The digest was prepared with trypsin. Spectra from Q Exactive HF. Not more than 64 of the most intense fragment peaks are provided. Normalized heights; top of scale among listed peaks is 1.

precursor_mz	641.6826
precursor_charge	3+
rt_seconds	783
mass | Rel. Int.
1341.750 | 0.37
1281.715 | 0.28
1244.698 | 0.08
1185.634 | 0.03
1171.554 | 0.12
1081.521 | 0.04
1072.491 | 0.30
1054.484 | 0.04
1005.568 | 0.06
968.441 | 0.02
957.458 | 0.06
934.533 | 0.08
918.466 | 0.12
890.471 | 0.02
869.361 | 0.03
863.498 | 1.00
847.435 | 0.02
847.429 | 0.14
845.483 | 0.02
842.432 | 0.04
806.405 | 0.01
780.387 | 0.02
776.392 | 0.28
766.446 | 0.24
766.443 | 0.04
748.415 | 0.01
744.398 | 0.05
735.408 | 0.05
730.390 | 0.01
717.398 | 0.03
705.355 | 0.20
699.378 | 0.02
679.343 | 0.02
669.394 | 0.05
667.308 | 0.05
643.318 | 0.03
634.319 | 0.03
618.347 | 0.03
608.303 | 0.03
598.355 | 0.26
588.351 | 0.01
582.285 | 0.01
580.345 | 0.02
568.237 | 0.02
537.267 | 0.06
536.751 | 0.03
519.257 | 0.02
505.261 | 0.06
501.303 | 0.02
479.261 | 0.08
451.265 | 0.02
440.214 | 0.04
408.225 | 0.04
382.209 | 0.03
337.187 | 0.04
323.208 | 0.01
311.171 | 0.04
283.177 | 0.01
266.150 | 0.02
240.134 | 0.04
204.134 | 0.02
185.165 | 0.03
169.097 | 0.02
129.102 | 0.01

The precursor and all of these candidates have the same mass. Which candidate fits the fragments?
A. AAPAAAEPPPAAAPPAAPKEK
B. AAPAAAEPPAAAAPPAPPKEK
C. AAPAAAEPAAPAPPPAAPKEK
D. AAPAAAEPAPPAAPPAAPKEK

Chosen: B (AAPAAAEPPAAAAPPAPPKEK). b and y ions matched in the spectrum: 9 for A, 17 for B, 11 for C and 9 for D.

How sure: confident, 99%
Identified fragments:
ion	m/z
y4	501.303
y5	598.355
y6	669.394
y7	766.446
y8	863.498
y9	934.533
y10	1005.568
y13	1244.698
y14	1341.750
b3	240.134
b4	311.171
b5	382.209
b7	582.285
b8	679.343
b9	776.392
b10	847.429
b11	918.466
y1-18	129.102
y5-18	580.345
y8-18	845.483
a4	283.177
a11	890.471
internal AP	169.097
internal PPA	266.150
internal PPK	323.208
internal PPAA	337.187
internal PPAAA	408.225
internal PAAAE	440.214
internal PPAAAA	479.261
internal PAAAEP	537.267
internal PPAPPK	588.351